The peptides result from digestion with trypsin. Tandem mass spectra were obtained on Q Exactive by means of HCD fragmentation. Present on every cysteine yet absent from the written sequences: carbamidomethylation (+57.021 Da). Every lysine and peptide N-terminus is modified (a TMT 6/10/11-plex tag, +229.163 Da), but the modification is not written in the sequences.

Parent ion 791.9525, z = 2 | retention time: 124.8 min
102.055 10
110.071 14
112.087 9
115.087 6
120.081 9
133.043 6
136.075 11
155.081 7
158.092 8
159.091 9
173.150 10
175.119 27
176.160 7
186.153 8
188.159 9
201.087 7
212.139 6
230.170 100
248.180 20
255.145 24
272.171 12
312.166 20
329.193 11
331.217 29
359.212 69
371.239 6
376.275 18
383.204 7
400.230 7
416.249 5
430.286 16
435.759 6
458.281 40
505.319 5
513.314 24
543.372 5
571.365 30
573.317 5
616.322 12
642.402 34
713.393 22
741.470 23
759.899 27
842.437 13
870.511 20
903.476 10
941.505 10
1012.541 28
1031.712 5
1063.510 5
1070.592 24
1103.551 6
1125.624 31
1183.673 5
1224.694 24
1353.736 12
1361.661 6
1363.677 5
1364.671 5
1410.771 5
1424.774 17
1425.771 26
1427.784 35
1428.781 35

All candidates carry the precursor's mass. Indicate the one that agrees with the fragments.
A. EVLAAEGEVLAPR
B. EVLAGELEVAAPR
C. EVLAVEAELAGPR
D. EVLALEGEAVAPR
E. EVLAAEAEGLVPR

Final answer: C, EVLAVEAELAGPR. The matched b and y ions number 10 for A, 12 for B, 19 for C, 12 for D and 11 for E.

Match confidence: 0.99
Peak assignments: 102.055 Imm-E | 112.087 Imm-R-NH3 | 155.081 internal GP | 158.092 y1-NH3 | 175.119 y1 | 201.087 internal EA | 230.170 intact tag | 255.145 y2-NH3 | 272.171 y2 | 312.166 y3-NH3 | 329.193 y3 | 331.217 a1 | 359.212 b1 | 383.204 y4-NH3 | 400.230 y4 | 430.286 a2 | 458.281 b2 | 513.314 y5 | 543.372 a3 | 571.365 b3 | 642.402 b4 | 713.393 y7 | 741.470 b5 | 842.437 y8 | 870.511 b6 | 941.505 y9 | 1012.541 y10 | 1070.592 b8 | 1125.624 y11 | 1183.673 b9 | 1224.694 y12